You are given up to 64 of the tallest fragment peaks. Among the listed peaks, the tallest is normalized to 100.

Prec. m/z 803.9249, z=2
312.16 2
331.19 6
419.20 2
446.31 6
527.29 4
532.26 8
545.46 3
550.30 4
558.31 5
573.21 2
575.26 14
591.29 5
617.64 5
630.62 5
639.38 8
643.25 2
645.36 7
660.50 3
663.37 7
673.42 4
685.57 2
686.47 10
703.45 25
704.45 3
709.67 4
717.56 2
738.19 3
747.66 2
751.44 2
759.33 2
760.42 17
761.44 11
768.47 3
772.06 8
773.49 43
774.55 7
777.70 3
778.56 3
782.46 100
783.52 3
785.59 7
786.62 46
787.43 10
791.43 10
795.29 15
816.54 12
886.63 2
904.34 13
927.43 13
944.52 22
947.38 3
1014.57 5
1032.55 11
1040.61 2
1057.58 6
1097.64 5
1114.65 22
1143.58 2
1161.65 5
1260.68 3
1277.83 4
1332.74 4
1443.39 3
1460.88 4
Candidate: LSEYGLQLQEK(carb)QK - 0.90
PTMs: carbamylation on K11 | Formula: C70H115N19O24 | Theoretical neutral mass: 1605.8362 Da | Matched intensity: 48% | Bond coverage: 10 of 12 | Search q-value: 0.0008 | Species: Bacillus subtilis | Precursor neutral mass: 1605.835 Da | Order not shown by the fragments: L1-E3
Peak labels: 446.31 [y3], 575.26 [y4], 703.45 [y5], 816.54 [y6], 944.52 [y7], 1057.58 [y8], 1114.65 [y9], 1277.83 [y10], 639.38 [y10 2+], 550.30 [b5], 663.37 [b6], 791.43 [b7], 1032.55 [b9], 1161.65 [b10], 1332.74 [b11], 1460.88 [b12], 558.31 [y4-NH3], 686.47 [y5-NH3], 927.43 [y7-NH3], 1040.61 [y8-NH3], 1097.64 [y9-NH3], 1260.68 [y10-NH3], 312.16 [b3-H2O], 532.26 [b5-H2O], 645.36 [b6-H2O], 773.49 [b7-H2O], 886.63 [b8-H2O], 1014.57 [b9-H2O], 1143.58 [b10-H2O], 704.45 [y5 M+1], 774.55 [b7-H2O M+1]

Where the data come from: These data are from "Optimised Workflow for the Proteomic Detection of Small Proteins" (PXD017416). The sample analysed here came from Bacillus subtilis subsp. subtilis str. 168. Experimental condition: strain: 168 trp+; material: cells; extract: Lys-C digest; method: LTQ Orbitrap Elite, CID. The technique used to fragment the peptides was CID. Low-resolution MS/MS; allow 0.5 m/z on fragment masses.